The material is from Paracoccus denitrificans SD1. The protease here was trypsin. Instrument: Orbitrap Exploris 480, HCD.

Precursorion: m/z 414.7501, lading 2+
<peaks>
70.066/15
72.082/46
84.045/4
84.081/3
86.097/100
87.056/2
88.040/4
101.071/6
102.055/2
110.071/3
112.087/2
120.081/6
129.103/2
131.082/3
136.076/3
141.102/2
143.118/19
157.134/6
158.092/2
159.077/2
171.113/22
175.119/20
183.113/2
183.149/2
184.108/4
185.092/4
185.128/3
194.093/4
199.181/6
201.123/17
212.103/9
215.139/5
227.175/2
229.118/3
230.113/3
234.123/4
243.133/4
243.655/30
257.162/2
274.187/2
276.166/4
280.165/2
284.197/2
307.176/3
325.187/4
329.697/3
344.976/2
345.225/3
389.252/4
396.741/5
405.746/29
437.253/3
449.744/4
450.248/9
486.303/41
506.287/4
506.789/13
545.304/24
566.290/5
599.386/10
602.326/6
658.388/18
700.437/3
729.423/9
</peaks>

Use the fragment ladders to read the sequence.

Precursor record: m/z 414.7501 | charge 2+ | neutral mass 827.486 Da.

y-ion series, C-terminus onward, starting at 19.018 (water plus a proton):
y1 175.119: +156.101 = R
y2 276.166: +101.047 = T
y3 389.252: +113.086 = L/I
y4 486.303: +97.051 = P
y5 599.386: +113.083 = L/I
y6 700.437: +101.051 = T
Beyond the last y ion, up to the whole peptide (MH+): 128.06 = Q

This spectrum was matched to QTLPLTR, which has a computed mass of 827.487 Da. The mass differences alone cannot distinguish L from I.

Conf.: firm
Peak labels:
| m/z | ion |
|---|---|
| 70.066 | imm(P) |
| 84.045 | imm(Q-NH3) |
| 86.097 | imm(L/I) |
| 101.071 | a1+ |
| 112.087 | imm(R-NH3) |
| 158.092 | y1-NH3+ |
| 175.119 | y1+ |
| 212.103 | b2-H2O+ |
| 215.139 | TL internal |
| 230.113 | b2+ |
| 243.655 | y4++ |
| 276.166 | y2+ |
| 325.187 | b3-H2O+ |
| 389.252 | y3+ |
| 405.746 | p-H2O++ |
| 486.303 | y4+ |
| 599.386 | y5+ |
| 700.437 | y6+ |
Probably mixed in: VAIEAAVR (2+), giving b2+ 171.113, y2+ 274.187, b3+ 284.197, y3+ 345.225, y5+ 545.304, y6+ 658.388, y7+ 729.423